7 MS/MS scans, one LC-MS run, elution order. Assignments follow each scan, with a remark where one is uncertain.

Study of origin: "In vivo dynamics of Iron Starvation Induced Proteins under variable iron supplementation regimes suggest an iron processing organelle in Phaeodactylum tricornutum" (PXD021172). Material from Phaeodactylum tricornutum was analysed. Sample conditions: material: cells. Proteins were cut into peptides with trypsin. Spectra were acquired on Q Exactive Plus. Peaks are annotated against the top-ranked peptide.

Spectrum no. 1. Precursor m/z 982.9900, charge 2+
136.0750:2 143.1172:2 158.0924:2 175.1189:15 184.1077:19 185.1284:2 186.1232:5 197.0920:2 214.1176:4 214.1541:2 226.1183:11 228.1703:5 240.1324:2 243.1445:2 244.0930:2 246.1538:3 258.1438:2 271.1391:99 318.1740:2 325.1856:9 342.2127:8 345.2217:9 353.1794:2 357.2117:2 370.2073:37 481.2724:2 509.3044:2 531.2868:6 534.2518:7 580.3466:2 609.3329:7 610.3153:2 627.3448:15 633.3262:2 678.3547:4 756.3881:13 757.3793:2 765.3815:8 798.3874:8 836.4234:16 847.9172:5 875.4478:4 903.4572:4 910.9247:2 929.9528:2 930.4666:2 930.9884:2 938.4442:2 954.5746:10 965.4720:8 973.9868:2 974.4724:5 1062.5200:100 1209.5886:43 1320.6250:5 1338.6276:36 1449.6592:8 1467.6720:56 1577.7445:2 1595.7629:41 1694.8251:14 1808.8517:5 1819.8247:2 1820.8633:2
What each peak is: y1 +R at 175.1189 | y2 +A at 246.1538 | y3 +V at 345.2217 | y5 +GE at 531.2868 | y6 +F at 678.3547 | y7 +S at 765.3815 | y8 +A at 836.4234 | y9 +E at 965.4720 | y10 +P at 1062.5200 | y11 +F at 1209.5886 | y12 +E at 1338.6276 | y13 +E at 1467.6720 | y14 +K at 1595.7629 | y14++ at 798.3874 | y15 +V at 1694.8251 | y15++ at 847.9172 | b2 +[+57.0215]-VN at 271.1391 | b3 +V at 370.2073 | b5 +KE at 627.3448 | b6 +E at 756.3881 | b7 +F at 903.4572 | y1-NH3 at 158.0924 | y12-H2O at 1320.6250 | y13-H2O at 1449.6592 | y14-H2O at 1577.7445 | b3-NH3 at 353.1794 | b4-NH3 at 481.2724 | b5-H2O at 609.3329 | b5-NH3 at 610.3153 | a2 at 243.1445 | a3 at 342.2127 | prec-H2O++ at 973.9868 | prec-NH3++ at 974.4724 | int(NV-CO) at 186.1232 | int(NV) at 214.1176 | int(VK) at 228.1703 | int(KE-H2O) at 240.1324 | int(KE) at 258.1438 | int(VKE) at 357.2117 | int(KEEF) at 534.2518
Call: [+57.0215]-VNVKEEFPEASFGEVAR (likely)

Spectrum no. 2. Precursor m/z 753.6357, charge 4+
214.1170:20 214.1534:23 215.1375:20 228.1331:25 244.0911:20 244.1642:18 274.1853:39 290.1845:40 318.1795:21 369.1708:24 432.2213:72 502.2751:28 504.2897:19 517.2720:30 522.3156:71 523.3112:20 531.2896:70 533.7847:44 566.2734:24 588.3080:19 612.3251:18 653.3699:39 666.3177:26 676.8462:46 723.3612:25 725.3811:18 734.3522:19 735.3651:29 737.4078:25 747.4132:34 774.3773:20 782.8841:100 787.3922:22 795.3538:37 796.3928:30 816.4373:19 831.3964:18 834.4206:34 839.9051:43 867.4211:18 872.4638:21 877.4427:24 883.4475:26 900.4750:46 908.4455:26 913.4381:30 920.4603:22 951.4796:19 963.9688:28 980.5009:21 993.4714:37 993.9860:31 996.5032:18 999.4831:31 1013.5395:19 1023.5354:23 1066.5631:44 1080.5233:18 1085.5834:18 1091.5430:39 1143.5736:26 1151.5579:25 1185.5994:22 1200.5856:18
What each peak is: y5 at 653.3699 | y10++ at 612.3251 | y11++ +E at 676.8462 | y12++ +D at 734.3522 | y13++ +P at 782.8841 | y14++ +N at 839.9051 | y15++ +F at 913.4381 | y16++ +T at 963.9688 | y17++ +A at 999.4831 | b6 at 787.3922 | b7 +L at 900.4750 | y5-H2O++ at 318.1795 | y13-NH3++ at 774.3773 | y14-NH3++ at 831.3964 | b7-NH3 at 883.4475 | int(PC[+57.0215]RPLL) at 737.4078
Call: YPC[+57.0215]RPLLIATFNPDEGELRDHLLDR picked at isotope +1 (very likely)
Modifications: carbamidomethylation on C3
Backbone bonds with an ion: 11 of 24
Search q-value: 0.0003

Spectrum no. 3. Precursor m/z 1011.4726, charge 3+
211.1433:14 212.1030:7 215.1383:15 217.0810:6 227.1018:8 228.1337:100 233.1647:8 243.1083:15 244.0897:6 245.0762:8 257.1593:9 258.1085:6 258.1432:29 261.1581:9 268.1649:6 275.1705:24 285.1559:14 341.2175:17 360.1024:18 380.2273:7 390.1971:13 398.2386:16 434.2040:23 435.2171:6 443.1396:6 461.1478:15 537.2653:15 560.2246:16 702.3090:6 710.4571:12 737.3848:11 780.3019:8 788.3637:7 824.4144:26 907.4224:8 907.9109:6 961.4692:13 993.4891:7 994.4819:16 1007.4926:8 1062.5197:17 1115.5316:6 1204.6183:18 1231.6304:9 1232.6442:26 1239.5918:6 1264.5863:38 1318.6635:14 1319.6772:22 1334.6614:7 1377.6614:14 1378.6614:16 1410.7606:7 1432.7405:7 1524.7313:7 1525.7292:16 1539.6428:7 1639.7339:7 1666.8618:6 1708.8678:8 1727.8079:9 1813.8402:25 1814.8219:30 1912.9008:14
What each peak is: y2 +QK at 275.1705 | y3 +D at 390.1971 | y4 +F at 537.2653 | y6 +SI at 737.3848 | y7 +S at 824.4144 | y8 +H at 961.4692 | y9 +T at 1062.5197 | y11 +SD at 1264.5863 | y12 +I at 1377.6614 | y13 +F at 1524.7313 | y17 at 1912.9008 | b2 +[+57.0215]-GI at 228.1337 | b3 +L at 341.2175 | b4 +G at 398.2386 | y2-H2O at 257.1593 | y2-NH3 at 258.1432 | b4-H2O at 380.2273 | int(TD) at 217.0810 | int(FI-CO) at 233.1647 | int(DE) at 245.0762 | int(FI) at 261.1581 | int(DED) at 360.1024 | int(TDED) at 461.1478 | y12 13C at 1378.6614
Call: [+57.0215]-GILGYTDEDVVSSDFISDTHSSIFDQK (likely)

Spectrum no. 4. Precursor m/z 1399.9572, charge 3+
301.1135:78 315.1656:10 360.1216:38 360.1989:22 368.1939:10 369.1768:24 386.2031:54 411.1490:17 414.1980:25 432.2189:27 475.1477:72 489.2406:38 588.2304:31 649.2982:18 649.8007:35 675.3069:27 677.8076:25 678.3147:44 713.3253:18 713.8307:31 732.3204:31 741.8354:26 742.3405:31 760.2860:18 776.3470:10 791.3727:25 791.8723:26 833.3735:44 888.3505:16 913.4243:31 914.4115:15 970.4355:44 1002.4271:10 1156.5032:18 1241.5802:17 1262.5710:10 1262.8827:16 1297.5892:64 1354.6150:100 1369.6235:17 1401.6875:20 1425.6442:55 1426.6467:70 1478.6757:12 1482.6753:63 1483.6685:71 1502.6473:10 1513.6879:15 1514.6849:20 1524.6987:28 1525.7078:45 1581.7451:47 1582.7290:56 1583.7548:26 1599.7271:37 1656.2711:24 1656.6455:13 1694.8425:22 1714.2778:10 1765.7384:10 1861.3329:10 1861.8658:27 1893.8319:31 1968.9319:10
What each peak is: y3 +EQR at 432.2189 | y5 +AD[+57.0215] at 675.3069 | y6 +G at 732.3204 | y7 +T at 833.3735 | y8 +H at 970.4355 | y9 +W at 1156.5032 | y11 +PT at 1354.6150 | y11++ at 677.8076 | y12 +A at 1425.6442 | y12++ at 713.3253 | y13 +G at 1482.6753 | y13++ at 741.8354 | y14 +V at 1581.7451 | y14++ at 791.3727 | y15 +I at 1694.8425 | b4 at 301.1135 | b5 +L at 414.1980 | b9 at 888.3505 | a5 at 386.2031 | int(PM[+15.9949]D) at 360.1216 | int(PM[+15.9949]DD) at 475.1477 | int(PM[+15.9949]DDI) at 588.2304 | y12++ 13C at 713.8307 | y13++ 13C at 742.3405 | y14++ 13C at 791.8723 | y12 13C at 1426.6467 | y13 13C at 1483.6685
Call: AGGDLPM[+15.9949]DDIGDATNEEVEGLDC[+57.0215]LIVGAPTWHTGAD[+57.0215]EQR (long shot) / AGGDLPM[+15.9949]DDIGDATNEEVEGLDC[+57.0215]LIVGAPTWHTGADE[+57.0215]QR (long shot)
Localization is not certain.

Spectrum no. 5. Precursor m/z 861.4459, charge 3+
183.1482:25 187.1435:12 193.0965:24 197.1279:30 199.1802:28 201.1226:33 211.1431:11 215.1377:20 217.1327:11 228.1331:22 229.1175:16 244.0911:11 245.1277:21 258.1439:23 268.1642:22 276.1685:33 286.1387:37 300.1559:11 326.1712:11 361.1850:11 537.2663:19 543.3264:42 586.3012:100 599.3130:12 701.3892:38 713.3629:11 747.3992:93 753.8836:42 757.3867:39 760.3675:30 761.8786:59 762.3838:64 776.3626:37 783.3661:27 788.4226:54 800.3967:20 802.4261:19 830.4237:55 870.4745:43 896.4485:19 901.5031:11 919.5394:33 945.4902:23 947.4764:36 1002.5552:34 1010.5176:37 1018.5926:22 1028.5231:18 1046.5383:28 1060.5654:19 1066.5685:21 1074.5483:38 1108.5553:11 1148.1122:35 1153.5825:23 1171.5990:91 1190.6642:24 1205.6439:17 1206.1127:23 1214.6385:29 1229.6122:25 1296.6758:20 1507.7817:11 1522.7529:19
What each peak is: y8 at 830.4237 | y10 +PF at 1074.5483 | y11 +P at 1171.5990 | y11++ at 586.3012 | y15++ at 800.3967 | b3 +[+57.0215]-VFG at 361.1850 | b7 at 757.3867 | b8 +I at 870.4745 | y2-H2O at 258.1439 | y11-H2O at 1153.5825 | a2 at 276.1685 | int(GPL) at 268.1642 | int(LGE) at 300.1559
Call: [+57.0215]-VFGPLGEIINENAPPFPSGEALEK (long shot)

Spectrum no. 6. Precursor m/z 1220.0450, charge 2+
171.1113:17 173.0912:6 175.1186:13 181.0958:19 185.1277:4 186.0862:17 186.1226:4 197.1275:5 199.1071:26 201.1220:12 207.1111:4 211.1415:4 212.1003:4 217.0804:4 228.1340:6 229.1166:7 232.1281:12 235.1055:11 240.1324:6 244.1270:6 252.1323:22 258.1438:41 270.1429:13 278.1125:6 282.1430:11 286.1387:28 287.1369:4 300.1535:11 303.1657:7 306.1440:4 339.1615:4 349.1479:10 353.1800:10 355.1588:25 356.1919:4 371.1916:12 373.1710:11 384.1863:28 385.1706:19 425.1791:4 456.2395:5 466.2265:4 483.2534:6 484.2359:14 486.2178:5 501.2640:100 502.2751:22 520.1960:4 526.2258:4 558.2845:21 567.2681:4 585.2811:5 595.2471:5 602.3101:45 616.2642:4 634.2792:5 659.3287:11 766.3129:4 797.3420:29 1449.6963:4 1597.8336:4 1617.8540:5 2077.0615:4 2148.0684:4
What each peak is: y2 +NV at 232.1281 | y3 +A at 303.1657 | y5 +PT at 501.2640 | y6 +T at 602.3101 | b2 +[+57.0215]-DI at 286.1387 | b3 +S at 373.1710 | b5 +FN at 634.2792 | b6 +Y at 797.3420 | y5-H2O at 483.2534 | y5-NH3 at 484.2359 | y6-NH3 at 585.2811 | b3-H2O at 355.1588 | b5-H2O at 616.2642 | a2 at 258.1438 | int(TP-CO) at 171.1113 | int(TA) at 173.0912 | int(TP-H2O) at 181.0958 | int(AN) at 186.0862 | int(TP) at 199.1071 | int(IS) at 201.1220 | int(SF-CO) at 207.1111 | int(TD) at 217.0804 | int(SF) at 235.1055 | int(PTA-H2O) at 252.1323 | int(PTA) at 270.1429 | int(NY) at 278.1125 | int(TPT-H2O) at 282.1430 | int(TPT) at 300.1535 | int(SFN) at 349.1479 | int(TPTA) at 371.1916 | int(PTAN) at 384.1863 | int(FNY) at 425.1791 | int(FNYT) at 526.2258
Call: [+57.0215]-DISFNYTSTDTSDFSVTPTANV (long shot)

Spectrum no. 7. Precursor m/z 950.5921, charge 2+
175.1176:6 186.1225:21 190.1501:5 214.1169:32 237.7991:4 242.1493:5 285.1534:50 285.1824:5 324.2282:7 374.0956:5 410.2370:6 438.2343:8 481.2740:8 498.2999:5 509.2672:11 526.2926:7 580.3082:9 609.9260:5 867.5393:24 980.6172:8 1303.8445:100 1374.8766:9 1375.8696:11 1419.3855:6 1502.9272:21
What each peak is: y1 +R at 175.1176 | y9 at 867.5393 | y10 +L at 980.6172 | y13 +PLL at 1303.8445 | y14 +A at 1374.8766 | y16 +GA at 1502.9272 | b2 +[+57.0215]-GV at 214.1169 | b3 +A at 285.1534 | b6 +LGA at 526.2926 | a2 at 186.1225 | a6 at 498.2999 | int(ALG) at 242.1493 | int(PLL) at 324.2282 | y14 13C at 1375.8696
Call: [+57.0215]-GVALGAAPLLLPLLALGAGR (long shot)